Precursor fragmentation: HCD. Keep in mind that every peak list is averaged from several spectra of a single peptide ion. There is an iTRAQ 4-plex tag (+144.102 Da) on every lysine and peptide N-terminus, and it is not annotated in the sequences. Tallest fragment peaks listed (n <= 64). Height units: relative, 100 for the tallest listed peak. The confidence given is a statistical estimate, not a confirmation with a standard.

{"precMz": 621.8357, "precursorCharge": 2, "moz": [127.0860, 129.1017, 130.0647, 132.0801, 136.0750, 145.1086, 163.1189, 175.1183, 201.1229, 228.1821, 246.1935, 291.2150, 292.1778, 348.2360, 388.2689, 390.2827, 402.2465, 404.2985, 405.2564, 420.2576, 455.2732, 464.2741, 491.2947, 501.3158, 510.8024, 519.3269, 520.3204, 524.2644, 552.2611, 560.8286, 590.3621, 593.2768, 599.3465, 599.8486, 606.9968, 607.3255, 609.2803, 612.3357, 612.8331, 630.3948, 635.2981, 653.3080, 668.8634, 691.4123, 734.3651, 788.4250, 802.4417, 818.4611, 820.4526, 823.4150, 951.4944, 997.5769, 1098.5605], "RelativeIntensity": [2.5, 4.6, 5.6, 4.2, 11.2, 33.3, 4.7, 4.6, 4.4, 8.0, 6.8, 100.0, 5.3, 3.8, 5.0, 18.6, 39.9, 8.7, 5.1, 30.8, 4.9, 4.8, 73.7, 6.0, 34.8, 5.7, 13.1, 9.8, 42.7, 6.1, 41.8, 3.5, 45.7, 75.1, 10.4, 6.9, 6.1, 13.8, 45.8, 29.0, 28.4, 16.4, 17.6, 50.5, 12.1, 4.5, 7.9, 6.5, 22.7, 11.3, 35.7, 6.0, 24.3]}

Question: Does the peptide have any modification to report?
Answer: Modifications to report: none.

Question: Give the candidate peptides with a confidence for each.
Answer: FMETVAEK
Confidence: confident, 99%

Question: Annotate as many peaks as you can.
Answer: 291.2150 -> y1; 420.2576 -> y2; 491.2947 -> y3; 590.3621 -> y4; 691.4123 -> y5; 820.4526 -> y6; 951.4944 -> y7; 292.1778 -> b1; 552.2611 -> b3; 653.3080 -> b4; 823.4150 -> b6; 402.2465 -> y2-H2O; 802.4417 -> y6-H2O; 635.2981 -> b4-H2O; 734.3651 -> b5-H2O; 524.2644 -> a3; 612.8331 -> prec-H2O 2+; 201.1229 -> int(TV); 145.1086 -> intact tag

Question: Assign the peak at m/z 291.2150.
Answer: The signal at m/z 291.2150 is annotated y1: the last residue (K), charge 1+.

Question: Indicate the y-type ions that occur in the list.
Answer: y1, y2, y3, y4, y5, y6 and y7.